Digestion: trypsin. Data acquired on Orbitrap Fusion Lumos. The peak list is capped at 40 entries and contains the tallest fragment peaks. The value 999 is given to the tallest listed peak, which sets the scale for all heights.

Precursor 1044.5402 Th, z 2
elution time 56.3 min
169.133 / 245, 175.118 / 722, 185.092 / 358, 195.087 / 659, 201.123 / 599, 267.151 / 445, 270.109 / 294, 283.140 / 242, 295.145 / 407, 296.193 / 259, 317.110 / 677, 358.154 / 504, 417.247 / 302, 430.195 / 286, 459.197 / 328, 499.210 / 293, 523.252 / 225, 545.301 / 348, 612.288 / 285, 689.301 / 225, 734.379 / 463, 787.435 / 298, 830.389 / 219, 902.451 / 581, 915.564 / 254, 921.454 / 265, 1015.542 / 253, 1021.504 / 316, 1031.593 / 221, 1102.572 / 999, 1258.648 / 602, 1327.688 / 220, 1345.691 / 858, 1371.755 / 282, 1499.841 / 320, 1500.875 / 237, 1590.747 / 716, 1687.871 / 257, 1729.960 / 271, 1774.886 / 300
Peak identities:
417.247 → y4
545.301 → y5 +Q
787.435 → y7 +EL
902.451 → y8 +D
1015.542 → y9 +I
1102.572 → y10 +S
1258.648 → y12 +GV
1345.691 → y13 +S
1687.871 → y17
1774.886 → y18 +S
201.123 → b2 +LS
1327.688 → y13-H2O
296.193 → b3-H2O
612.288 → b7-H2O
317.110 → SGGD internal
Possible peptides:
- LSISGGDISGVSIDELQQAAK (strong, 90%)
Elemental formula: C88H150N24O34
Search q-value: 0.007
Order not shown by the fragments: L1-S2, G5-I8, G10-V11, E15-L16, Q18-K21